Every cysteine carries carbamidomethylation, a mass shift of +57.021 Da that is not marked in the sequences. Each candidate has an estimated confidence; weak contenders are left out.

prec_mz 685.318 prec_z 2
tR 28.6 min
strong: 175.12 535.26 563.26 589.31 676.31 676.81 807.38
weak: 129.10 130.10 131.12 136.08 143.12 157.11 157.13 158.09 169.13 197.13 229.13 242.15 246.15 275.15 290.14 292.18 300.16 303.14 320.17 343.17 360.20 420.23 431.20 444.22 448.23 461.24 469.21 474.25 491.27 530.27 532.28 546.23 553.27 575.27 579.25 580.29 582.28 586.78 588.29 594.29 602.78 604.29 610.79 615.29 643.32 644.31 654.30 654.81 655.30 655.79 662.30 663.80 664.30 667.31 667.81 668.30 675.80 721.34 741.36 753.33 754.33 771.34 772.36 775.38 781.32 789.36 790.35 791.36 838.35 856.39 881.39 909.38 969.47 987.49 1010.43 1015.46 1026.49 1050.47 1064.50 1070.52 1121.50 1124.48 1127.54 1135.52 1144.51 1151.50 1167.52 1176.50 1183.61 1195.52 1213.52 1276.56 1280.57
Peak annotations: 175.12 -> y1 +R; 246.15 -> y2 +A; 360.20 -> y3 +N; 461.24 -> y4 +T; 532.28 -> y5 +A; 589.31 -> y6 +G; 807.38 -> y7 +W(+31.99); 1050.47 -> y9 +QD; 1213.52 -> y10 +Y; 320.17 -> b2 +RY; 448.23 -> b3 +Q; 563.26 -> b4 +D; 781.32 -> b5 +W(+31.99); 838.35 -> b6 +G; 909.38 -> b7 +A; 1010.43 -> b8 +T; 1124.48 -> b9 +N; 1195.52 -> b10 +A; 157.11 -> y1-H2O; 158.09 -> y1-NH3; 229.13 -> y2-NH3; 343.17 -> y3-NH3; 444.22 -> y4-NH3; 789.36 -> y7-H2O; 790.35 -> y7-NH3; 303.14 -> b2-NH3; 431.20 -> b3-NH3; 546.23 -> b4-NH3; 292.18 -> a2; 420.23 -> a3; 535.26 -> a4; 753.33 -> a5; 881.39 -> a7; 1167.52 -> a10; 676.31 -> precursor-H2O^2+; 676.81 -> precursor-NH3^2+; 136.08 -> immonium Y
Best match: RYQDW(+31.99)GATNAR
Confidence: 90%
Other contenders: none found
Modified residues: dioxidation on W5
Backbone bonds with an ion: 10 of 10
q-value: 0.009
From protein: Gamma-crystallin D (CRYGD, P07320)
Order not shown by the fragments: none

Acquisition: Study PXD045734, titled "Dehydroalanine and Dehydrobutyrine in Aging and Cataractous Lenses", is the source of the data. Biological source: Homo sapiens. The sample: material: lens fiber cells; extract: urea-insoluble fraction; lens region: inner nucleus. Protease used: trypsin. Recorded with HCD fragmentation (instrument: Q Exactive).